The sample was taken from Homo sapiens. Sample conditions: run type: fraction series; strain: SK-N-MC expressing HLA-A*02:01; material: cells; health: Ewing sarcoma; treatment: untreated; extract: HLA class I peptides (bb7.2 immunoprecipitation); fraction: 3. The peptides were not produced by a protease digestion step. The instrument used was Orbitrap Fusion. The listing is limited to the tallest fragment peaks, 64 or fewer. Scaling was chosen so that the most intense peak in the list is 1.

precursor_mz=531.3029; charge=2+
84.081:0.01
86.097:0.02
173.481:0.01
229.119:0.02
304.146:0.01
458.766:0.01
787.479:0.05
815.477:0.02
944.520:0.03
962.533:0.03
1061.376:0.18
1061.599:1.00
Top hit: RQTKTSLEV, 0.90
PTMs: none
Monoisotopic mass: 1060.5877 Da
Explained intensity: 82%
Backbone bonds with an ion: 2 of 8
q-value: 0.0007
From protein: Proteasome assembly chaperone 1 (PSMG1, O95456)
Location: 52-60
Species: Homo sapiens
Observed mass: 1060.591 Da
Fragment ions: 84.081 -> imm K-NH3; 86.097 -> imm L/I; 229.119 -> y2-H2O; 787.479 -> a7; 815.477 -> b7; 944.520 -> b8; 1061.599 -> precursor